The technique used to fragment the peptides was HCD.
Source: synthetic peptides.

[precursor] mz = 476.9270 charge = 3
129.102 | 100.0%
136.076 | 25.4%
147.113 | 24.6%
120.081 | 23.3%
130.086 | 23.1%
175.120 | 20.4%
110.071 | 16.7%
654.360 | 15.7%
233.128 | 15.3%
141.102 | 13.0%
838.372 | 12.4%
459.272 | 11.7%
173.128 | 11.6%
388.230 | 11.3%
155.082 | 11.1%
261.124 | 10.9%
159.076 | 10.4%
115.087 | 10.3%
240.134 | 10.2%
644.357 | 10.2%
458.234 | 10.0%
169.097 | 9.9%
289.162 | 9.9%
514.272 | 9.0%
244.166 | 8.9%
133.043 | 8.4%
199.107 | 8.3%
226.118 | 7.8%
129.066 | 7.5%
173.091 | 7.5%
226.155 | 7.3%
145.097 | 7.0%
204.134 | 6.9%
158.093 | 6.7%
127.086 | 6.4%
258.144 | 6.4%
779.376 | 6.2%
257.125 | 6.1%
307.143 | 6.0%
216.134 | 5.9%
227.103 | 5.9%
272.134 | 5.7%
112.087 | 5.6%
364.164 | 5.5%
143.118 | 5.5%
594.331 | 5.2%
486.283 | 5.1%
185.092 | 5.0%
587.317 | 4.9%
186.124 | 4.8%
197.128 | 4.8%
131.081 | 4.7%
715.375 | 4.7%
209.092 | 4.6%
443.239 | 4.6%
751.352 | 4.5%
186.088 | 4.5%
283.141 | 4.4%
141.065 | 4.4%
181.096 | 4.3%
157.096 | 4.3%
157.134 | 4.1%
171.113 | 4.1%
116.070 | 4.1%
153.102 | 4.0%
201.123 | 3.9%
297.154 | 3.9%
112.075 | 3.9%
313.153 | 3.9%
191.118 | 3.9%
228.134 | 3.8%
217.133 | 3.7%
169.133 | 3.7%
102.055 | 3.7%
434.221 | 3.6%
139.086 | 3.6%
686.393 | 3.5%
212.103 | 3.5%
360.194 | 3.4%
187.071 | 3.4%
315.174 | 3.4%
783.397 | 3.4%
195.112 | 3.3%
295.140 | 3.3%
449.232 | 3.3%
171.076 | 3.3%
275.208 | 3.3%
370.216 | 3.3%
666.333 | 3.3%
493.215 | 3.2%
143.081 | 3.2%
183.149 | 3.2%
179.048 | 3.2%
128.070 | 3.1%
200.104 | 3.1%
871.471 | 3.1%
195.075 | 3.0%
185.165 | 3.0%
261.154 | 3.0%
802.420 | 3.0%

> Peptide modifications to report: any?
No reportable modification.

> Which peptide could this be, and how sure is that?
AANRTLSAGGAAVGGR [0.99]

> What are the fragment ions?
175.120 -> y1 | 459.272 -> y5 | 388.230 -> y4 | 115.087 -> a2 | 644.357 -> y8 | 289.162 -> y3 | 514.272 -> b5 | 158.093 -> y1-17 | 257.125 -> b3 | 272.134 -> y3-17 | 112.087 -> immonium R-17 | 587.317 -> y7 | 715.375 -> y9 | 143.081 -> b2 | 802.420 -> y10

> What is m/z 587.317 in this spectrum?
mz=587.317; ion=y7; description=the last 7 residues (GAAVGGR), charge 1+

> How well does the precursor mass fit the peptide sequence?
Computed m/z 476.9271, giving -0.1 ppm error.